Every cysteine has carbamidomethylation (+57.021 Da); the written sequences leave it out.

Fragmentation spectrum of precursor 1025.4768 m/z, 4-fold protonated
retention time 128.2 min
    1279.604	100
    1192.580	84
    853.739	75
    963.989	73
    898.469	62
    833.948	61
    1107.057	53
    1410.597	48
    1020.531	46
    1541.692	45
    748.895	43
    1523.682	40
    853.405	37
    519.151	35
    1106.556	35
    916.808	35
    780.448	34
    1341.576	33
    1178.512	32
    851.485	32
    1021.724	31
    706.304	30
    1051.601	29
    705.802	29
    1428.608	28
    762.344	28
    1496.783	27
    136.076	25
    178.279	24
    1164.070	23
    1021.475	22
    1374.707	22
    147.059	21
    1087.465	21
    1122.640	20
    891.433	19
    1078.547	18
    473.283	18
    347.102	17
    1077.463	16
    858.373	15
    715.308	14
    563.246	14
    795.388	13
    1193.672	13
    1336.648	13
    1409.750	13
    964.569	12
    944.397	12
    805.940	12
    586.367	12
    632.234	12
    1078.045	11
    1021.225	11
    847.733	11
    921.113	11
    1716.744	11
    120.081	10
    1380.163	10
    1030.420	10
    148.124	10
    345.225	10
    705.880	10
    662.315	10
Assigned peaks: none made
Leading candidate: no confident match
Measured neutral mass: 4097.878 Da

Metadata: The sample was sourced from Bacillus subtilis subsp. subtilis str. 168. Sample details: strain: 168; material: cells, soluble proteome; treatment: in-cell crosslinking with DSSO; extract: crosslinked peptides enriched by cation exchange and size exclusion chromatography. Proteolytic enzyme: trypsin. Spectra were acquired on Orbitrap Fusion Lumos.